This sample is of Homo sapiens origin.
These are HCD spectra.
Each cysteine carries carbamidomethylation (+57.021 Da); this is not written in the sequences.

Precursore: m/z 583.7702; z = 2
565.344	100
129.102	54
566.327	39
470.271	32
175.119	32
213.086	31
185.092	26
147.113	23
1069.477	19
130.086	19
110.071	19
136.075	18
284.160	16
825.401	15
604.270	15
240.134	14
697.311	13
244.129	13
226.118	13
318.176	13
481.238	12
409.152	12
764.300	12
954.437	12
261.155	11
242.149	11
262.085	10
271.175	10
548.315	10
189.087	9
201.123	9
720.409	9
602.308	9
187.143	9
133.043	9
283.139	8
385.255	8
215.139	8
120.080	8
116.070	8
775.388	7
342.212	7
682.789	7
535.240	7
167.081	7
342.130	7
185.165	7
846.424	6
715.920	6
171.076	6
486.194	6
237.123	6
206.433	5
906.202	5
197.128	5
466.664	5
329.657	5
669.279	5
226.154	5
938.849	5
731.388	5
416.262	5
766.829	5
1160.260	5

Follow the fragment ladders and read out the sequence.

The precursor appears at m/z 583.7702 with charge 2+; its neutral mass is 1165.526 Da.

y ladder, read from the C-terminal end, beginning with water plus a proton (19.018):
y1 147.113: +128.095 = K
y2 261.155: +114.042 = N
y3 318.176: +57.021 = G
y4 481.238: +163.062 = Y
y6 697.311: +216.073 = a gap (could be D + T, or E + S, in either order)
y7 825.401: +128.090 = K
y8 954.437: +129.036 = E
y9 1069.477: +115.040 = D
MH+ minus the last y ion: 97.06 = P

b ladder as read from the N-terminus, with a proton (1.007) as the base:
b2 213.086: +212.079 = a gap (could be D + P, in either order)
b3 342.130: +129.044 = E

What the steps support is PDEK<gap 216.073>YGNK; they leave the rest open.

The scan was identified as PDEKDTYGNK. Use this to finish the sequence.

216.073 = DT (calculated 216.075)
The peptide's calculated mass is 1165.525 Da.

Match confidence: very strong
Fragment annotation:
  147.11 y1
  261.16 y2
  318.18 y3
  481.24 y4
  697.31 y6
  825.40 y7
  954.44 y8
  1069.48 y9
  535.24 y9²⁺
  213.09 b2
  342.13 b3
  129.10 y1-H2O
  130.09 y1-NH3
  244.13 y2-NH3
  185.09 a2
  136.08 Imm-Y